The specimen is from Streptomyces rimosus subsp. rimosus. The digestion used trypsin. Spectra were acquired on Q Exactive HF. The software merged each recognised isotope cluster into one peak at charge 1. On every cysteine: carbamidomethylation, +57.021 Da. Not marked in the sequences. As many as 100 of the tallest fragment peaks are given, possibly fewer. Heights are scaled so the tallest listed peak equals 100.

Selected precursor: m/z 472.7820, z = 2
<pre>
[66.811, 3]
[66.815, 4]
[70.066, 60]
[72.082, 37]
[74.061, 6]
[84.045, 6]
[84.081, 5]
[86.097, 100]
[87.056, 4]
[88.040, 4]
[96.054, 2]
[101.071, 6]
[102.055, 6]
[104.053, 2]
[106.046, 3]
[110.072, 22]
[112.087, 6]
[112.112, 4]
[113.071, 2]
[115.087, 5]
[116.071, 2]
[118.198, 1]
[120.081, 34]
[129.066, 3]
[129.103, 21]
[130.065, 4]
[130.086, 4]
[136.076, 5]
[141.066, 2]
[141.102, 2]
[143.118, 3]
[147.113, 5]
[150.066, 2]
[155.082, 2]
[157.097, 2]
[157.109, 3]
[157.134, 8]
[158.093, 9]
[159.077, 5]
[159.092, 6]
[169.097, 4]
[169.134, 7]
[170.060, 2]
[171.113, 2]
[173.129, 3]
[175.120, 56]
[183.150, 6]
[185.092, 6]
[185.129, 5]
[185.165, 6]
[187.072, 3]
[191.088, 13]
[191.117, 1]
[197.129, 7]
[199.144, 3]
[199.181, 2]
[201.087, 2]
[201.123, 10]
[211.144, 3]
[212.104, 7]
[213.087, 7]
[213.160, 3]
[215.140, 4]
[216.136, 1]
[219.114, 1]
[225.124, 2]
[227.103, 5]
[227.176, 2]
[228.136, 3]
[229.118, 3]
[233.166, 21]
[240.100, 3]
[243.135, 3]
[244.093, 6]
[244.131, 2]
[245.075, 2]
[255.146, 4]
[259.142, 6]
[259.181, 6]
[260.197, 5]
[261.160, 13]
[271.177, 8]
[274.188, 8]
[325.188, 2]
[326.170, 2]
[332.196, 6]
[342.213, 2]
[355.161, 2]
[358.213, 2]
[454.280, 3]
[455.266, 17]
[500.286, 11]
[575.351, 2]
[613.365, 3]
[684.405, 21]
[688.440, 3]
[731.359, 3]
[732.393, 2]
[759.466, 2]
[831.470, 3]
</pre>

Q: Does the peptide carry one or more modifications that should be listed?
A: No, there is none to report.

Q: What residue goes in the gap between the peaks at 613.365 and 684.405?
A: Taking the difference yields 71.040, in agreement with alanine (A), residue mass 71.037.

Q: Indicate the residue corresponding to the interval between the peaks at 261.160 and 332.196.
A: The gap equals 71.036 and corresponds to alanine (A), which has a residue mass of 71.037.

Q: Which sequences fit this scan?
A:
* LFALPEVR (prob. 0.99)

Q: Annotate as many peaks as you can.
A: [(175.12, "y1"), (274.19, "y2"), (500.29, "y4"), (613.37, "y5"), (684.41, "y6"), (831.47, "y7"), (261.16, "b2"), (332.20, "b3"), (157.11, "y1-H2O"), (158.09, "y1-NH3"), (233.17, "a2"), (157.13, "int(AL-CO)"), (183.15, "int(LP-CO)"), (185.13, "int(AL)"), (191.12, "int(FA-CO)"), (201.12, "int(EV-CO)"), (211.14, "int(LP)"), (219.11, "int(FA)"), (227.10, "int(PE)"), (229.12, "int(EV)"), (326.17, "int(PEV)"), (70.07, "P immonium"), (72.08, "V immonium"), (84.05, "E-H2O immonium"), (86.10, "L/I immonium"), (102.06, "E immonium"), (112.09, "R-NH3 immonium"), (120.08, "F immonium")]

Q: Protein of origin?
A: Cation-transporting P-type ATPase J (ctpJ, A0ABY3ZBT7), residues 57 to 64.

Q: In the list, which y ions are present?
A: y1, y2, y4, y5, y6 and y7.

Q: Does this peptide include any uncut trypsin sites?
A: The peptide contains none.